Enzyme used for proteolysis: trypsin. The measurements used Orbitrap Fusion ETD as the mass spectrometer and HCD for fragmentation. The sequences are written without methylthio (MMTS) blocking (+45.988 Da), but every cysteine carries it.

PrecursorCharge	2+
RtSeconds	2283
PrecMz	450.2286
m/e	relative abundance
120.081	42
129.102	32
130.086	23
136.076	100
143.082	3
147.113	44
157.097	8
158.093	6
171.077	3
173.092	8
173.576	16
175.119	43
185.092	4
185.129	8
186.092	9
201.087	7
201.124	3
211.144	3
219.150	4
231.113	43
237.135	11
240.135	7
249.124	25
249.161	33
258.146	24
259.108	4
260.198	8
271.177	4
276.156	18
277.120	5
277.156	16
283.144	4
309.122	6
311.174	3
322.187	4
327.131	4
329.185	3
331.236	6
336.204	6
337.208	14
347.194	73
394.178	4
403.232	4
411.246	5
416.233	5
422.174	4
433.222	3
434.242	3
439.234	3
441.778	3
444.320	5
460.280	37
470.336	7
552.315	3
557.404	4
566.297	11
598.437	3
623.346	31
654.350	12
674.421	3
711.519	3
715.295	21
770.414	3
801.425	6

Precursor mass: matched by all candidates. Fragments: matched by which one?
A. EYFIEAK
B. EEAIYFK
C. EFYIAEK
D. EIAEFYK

(C)
b and y ions matched to peaks: 4 for A, 2 for B, 7 for C and 2 for D.

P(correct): 0.99
Labelled peaks:
* 120.08 = imm F
* 129.10 = y1-H2O
* 130.09 = y1-NH3
* 136.08 = imm Y
* 147.11 = y1
* 173.09 = int(AE-CO)
* 185.13 = int(IA)
* 201.09 = int(AE)
* 249.12 = a2
* 249.16 = int(YI-CO)
* 258.15 = y2-H2O
* 259.11 = b2-H2O
* 276.16 = y2
* 277.12 = b2
* 277.16 = int(YI)
* 329.19 = y3-H2O
* 347.19 = y3
* 422.17 = b3-H2O
* 460.28 = y4
* 623.35 = y5
* 770.41 = y6